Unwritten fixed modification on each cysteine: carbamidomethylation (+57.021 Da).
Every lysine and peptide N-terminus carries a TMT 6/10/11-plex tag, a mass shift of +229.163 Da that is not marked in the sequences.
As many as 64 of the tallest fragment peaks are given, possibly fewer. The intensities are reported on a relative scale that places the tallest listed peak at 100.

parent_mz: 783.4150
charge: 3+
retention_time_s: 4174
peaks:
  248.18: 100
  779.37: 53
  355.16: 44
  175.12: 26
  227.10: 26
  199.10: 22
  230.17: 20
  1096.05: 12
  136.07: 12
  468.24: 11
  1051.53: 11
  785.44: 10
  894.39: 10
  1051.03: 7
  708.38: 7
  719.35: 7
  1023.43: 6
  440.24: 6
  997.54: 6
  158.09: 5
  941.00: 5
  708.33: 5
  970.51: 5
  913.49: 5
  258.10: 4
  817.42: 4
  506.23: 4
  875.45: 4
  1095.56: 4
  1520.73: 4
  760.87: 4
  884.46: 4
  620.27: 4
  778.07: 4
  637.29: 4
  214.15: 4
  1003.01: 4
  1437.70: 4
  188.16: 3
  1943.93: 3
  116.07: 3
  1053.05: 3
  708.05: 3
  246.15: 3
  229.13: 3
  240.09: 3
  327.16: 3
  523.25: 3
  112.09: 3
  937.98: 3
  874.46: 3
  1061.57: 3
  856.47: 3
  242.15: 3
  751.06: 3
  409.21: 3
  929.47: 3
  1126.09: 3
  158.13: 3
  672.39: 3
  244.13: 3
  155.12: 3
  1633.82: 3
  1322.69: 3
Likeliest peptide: PEQLITGKEDAANNYAR
Confidence: 99%
Alternative assignments: n/a
Modifications: only the fixed ones | Precursor error: -13.0 ppm | Share of listed intensity explained: 40% | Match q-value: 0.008 | Observed mass: 2347.223 Da | Termini: one end was not made by the enzyme | Residues whose order the peaks leave open: P1-T6, G7-K8
Fragment matches: 175.12 (y1), 246.15 (y2), 409.21 (y3), 523.25 (y4), 637.29 (y5), 708.33 (y6), 779.37 (y7), 894.39 (y8), 1023.43 (y9), 1437.70 (y11), 719.35 (y11^2), 785.44 (b10^2), 856.47 (b12^2), 913.49 (b13^2), 970.51 (b14^2), 158.09 (y1-NH3), 229.13 (y2-NH3), 506.23 (y4-NH3), 620.27 (y5-NH3), 1520.73 (y12-H2O), 760.87 (y12-H2O^2), 1633.82 (y13-H2O), 817.42 (y13-H2O^2), 937.98 (y15-H2O^2), 258.10 (int DAA), 112.09 (imm. R-NH3), 136.07 (imm. Y), 230.17 (intact tag)

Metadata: The sample was taken from Mus musculus. Experimental condition: run type: fraction series; material: striatum; mixed conditions: vehicle + L-dopa and sitagliptin + L-dopa; fraction: fraction 11. Protease: trypsin. Data were collected with HCD fragmentation on Orbitrap Exploris 240.